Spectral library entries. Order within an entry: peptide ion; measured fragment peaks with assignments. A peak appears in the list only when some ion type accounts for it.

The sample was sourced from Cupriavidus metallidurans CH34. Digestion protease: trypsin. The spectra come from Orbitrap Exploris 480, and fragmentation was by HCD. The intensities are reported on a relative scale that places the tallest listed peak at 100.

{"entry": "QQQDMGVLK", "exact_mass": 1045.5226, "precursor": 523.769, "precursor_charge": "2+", "x": [129.10, 130.09, 147.11, 240.10, 242.19, 257.12, 260.20, 416.28, 547.33, 662.36, 670.26, 769.33, 773.38], "rel_int": [100, 39, 58, 28, 15, 9, 27, 15, 9, 11, 16, 12, 8], "assignment": ["y1-H2O", "y1-NH3", "y1", "b2-NH3", "y2-H2O", "b2", "y2", "y4", "y5", "y6", "b6-H2O", "b7-H2O", "y7-NH3"]}
Probability: 99%

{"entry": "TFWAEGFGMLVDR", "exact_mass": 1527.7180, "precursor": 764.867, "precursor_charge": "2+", "x": [159.09, 175.12, 221.13, 230.13, 231.11, 249.12, 258.12, 262.12, 273.12, 290.15, 302.15, 334.15, 372.19, 387.17, 389.21, 435.20, 488.22, 502.30, 506.24, 632.29, 633.34, 635.28, 673.33, 690.36, 837.43, 877.42, 894.45, 1005.48, 1023.49, 1094.53, 1280.61], "rel_int": [100, 38, 56, 10, 1, 19, 13, 2, 3, 6, 2, 4, 2, 4, 5, 9, 2, 6, 8, 2, 4, 2, 1, 22, 12, 2, 53, 6, 48, 59, 30], "assignment": ["imm. W", "y1", "a2", "internal WA-CO", "b2-H2O", "b2", "internal WA", "internal GFG", "y2-NH3", "y2", "internal GML", "internal FW", "y3-NH3", "internal WAE", "y3", "b3", "b4-H2O", "y4", "b4", "y11-NH3^2", "y5", "b5", "y6-NH3", "y6", "y7", "y8-NH3", "y8", "y9-H2O", "y9", "y10", "y11"]}
Probability: 99%